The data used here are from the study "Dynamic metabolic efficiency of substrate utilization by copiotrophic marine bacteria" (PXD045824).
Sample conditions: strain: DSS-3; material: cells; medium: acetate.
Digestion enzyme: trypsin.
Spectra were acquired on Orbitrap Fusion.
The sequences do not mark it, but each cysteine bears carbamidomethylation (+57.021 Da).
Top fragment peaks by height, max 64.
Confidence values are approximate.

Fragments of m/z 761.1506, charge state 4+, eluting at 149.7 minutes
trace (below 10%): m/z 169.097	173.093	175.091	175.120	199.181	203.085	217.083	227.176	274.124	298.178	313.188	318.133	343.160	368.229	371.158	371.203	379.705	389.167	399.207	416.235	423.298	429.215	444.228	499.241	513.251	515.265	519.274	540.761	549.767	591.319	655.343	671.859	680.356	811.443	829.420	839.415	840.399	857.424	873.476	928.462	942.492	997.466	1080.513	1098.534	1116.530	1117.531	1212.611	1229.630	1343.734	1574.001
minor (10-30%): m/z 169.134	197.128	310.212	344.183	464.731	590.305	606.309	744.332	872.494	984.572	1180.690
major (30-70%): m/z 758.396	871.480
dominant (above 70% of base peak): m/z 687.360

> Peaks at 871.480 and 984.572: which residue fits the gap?
The distance between the peaks is 113.092, which fits the residue mass of leucine or isoleucine (L/I), 113.084.

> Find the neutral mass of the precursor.
Multiplying (m/z − 1.00728) by 4 gives a neutral mass of 3040.573 Da.

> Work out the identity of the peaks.
175.120 y1, 519.274 y4, 590.305 y5, 687.360 y6, 344.183 y6 2+, 758.396 y7, 379.705 y7 2+, 871.480 y8, 984.572 y9, 1180.690 y11, 203.085 b2, 274.124 b3, 444.228 b5, 515.265 b6, 744.332 b8, 857.424 b9, 928.462 b10, 1116.530 b12, 1229.630 b13, 371.203 y3-NH3, 839.415 b9-H2O, 840.399 b9-NH3, 997.466 b11-H2O, 1098.534 b12-H2O, 1212.611 b13-NH3, 175.091 a2, 416.235 a5, 829.420 a9, 169.097 AP internal, 169.134 PV-CO internal, 173.093 AT internal, 197.128 PV internal, 199.181 LL-CO internal, 217.083 TD internal, 227.176 LL internal, 298.178 TPV internal, 310.212 PVL internal, 313.188 AAGL internal, 343.160 NDL internal, 389.167 ATDT internal, 423.298 PVLI internal, 513.251 PAMNV internal, 1117.531 b12 isotope

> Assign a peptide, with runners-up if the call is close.
* MAAGLANDLASTLLMATDTPVLIAPAMNVR: near certain